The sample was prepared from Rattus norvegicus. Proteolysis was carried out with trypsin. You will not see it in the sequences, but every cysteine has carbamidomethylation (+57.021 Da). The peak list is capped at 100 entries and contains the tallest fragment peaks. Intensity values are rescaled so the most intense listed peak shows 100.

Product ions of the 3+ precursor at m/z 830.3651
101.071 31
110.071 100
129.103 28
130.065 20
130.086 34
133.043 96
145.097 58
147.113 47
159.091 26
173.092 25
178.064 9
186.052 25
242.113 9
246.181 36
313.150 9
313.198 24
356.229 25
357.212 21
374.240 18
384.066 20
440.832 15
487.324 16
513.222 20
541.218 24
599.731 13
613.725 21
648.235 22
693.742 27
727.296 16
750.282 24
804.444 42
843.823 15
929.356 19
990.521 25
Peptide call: TACAHWSDHCCLWSTEIQVK (near certain, 99%)
Mass error: +0.5 ppm | Share of listed intensity explained: 81% | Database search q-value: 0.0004 | From protein: Uromodulin (Umod, P27590) | Protein positions: 249-268 | Taxon: Rattus norvegicus | Measured neutral mass: 2488.073 Da | Residues the ladder does not order: T1-A2, C3-H5, S7-D8, H9-C10, S14-E16
Annotation:
immonium Q	101.071
immonium H	110.071
y1-H2O	129.103
y1-NH3	130.086
immonium C(cam)	133.043
a2	145.097
y1	147.113
immonium W	159.091
b2	173.092
y2	246.181
y3-H2O	356.229
y3-NH3	357.212
y3	374.240
y4	487.324
a5	513.222
b5	541.218
b10(2+)	613.725
b11(2+)	693.742
b6	727.296
b12(2+)	750.282
y7	804.444
b8	929.356
y8	990.521